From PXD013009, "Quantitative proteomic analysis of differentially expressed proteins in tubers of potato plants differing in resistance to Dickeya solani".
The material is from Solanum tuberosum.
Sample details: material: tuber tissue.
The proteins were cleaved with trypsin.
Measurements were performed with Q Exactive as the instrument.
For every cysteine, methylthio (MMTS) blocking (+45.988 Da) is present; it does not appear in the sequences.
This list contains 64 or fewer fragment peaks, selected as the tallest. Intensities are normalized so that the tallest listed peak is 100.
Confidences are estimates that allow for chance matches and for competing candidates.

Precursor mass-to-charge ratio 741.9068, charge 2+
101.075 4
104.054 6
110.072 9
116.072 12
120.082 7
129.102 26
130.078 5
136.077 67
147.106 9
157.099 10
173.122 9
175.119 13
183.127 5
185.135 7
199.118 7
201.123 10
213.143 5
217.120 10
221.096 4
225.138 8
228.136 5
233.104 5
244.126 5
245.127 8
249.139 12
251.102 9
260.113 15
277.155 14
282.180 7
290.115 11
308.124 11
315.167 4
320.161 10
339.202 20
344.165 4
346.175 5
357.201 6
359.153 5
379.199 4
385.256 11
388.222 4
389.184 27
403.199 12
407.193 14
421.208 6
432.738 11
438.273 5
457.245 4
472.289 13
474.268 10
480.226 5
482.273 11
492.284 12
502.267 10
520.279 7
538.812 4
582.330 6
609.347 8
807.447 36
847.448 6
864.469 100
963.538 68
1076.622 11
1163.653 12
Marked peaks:
175.119,y1
385.256,y3
472.289,y4
609.347,y5
807.447,y7
864.469,y8
432.738,y8^2
963.538,y9
482.273,y9^2
1076.622,y10
538.812,y10^2
1163.653,y11
582.330,y11^2
157.099,b2
320.161,b3
407.193,b4
520.279,b5
847.448,y8-NH3
389.184,b4-H2O
502.267,b5-H2O
129.102,a2
379.199,a4
492.284,a5
201.123,internal SI
251.102,internal YS
290.115,internal GYS-H2O
308.124,internal GYS
421.208,internal GYSI
110.072,H immonium
136.077,Y immonium
Best candidate: VGYSIVGPTHSPLR (99%)
Elemental formula: C67H107N19O19
Source protein: Stigma expressed protein (KY290_018060, A0ABQ7VD43)
Residues: 132-145
Taxon: Solanum tuberosum
Observed mass: 1481.799 Da